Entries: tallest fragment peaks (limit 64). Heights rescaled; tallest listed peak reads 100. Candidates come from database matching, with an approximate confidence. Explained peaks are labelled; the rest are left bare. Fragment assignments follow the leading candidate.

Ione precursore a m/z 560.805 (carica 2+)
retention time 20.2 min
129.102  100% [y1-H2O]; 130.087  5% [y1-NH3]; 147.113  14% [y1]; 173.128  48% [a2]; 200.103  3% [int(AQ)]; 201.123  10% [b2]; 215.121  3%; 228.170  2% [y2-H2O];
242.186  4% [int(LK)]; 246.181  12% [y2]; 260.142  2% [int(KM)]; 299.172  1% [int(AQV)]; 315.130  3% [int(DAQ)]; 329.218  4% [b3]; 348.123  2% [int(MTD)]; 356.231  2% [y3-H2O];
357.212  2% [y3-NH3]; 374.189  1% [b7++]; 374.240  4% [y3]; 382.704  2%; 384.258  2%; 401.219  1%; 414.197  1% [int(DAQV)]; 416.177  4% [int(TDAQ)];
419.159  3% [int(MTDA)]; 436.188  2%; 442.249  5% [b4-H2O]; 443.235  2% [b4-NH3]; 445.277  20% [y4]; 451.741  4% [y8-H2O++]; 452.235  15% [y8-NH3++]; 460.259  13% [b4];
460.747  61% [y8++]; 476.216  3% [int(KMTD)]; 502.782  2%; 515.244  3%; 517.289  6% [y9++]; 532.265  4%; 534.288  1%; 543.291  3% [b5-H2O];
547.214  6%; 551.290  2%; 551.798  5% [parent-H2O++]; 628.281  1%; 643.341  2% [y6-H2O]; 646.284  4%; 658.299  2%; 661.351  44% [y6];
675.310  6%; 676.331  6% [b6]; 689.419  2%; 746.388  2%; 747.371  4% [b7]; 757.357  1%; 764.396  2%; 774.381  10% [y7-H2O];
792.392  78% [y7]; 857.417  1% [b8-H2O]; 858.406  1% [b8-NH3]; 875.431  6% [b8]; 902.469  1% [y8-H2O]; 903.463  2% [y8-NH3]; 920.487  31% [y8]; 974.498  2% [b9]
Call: SLKMTDAQVK - 99%
Mods: none
Chemical formula: C47H85N13O16S
Calculated mass: 1119.5958 Da
Cleavages seen: 8 of 9
Neutral mass: 1119.595 Da

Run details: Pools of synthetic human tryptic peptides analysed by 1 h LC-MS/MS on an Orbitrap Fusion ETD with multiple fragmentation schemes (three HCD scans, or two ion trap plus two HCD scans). Experimental condition: run type: standard. Peptides were fragmented with HCD. Source: synthetic peptides.